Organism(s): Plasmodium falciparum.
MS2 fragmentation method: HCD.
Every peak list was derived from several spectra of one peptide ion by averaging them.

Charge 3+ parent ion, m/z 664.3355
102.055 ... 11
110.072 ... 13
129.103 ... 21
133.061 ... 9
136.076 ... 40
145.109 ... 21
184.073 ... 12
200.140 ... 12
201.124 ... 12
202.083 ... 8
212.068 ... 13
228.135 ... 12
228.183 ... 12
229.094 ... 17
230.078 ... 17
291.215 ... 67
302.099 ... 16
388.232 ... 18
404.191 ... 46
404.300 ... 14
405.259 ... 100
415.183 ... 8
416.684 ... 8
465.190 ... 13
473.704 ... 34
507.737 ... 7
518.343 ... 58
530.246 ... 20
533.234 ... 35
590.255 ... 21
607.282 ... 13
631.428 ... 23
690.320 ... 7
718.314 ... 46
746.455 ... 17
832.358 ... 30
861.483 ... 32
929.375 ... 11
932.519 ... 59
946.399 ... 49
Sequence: (itraq4)-GSDEGQNNIADDLINK(itraq4)
P(correct): 99%
Modified residues: an iTRAQ 4-plex tag on the N-terminus and an iTRAQ 4-plex tag on K16
Theoretical neutral mass: 1989.9847 Da
Interpreted peaks: 405.259 is y2; 291.215 is y1; 932.519 is y7; 518.343 is y3; 946.399 is b8; 404.191 is b3; 718.314 is b6; 533.234 is b4; 861.483 is y6; 832.358 is b7; 631.428 is y4; 145.109 is whole tag; 590.255 is b5; 388.232 is y2-NH3; 746.455 is y5; 229.094 is internal-NN; 302.099 is internal-DEG; 228.135 is internal-NI; 200.140 is internal-NI-CO; 102.055 is immonium E; 929.375 is b8-NH3; 415.183 is internal-IADD; 690.320 is a6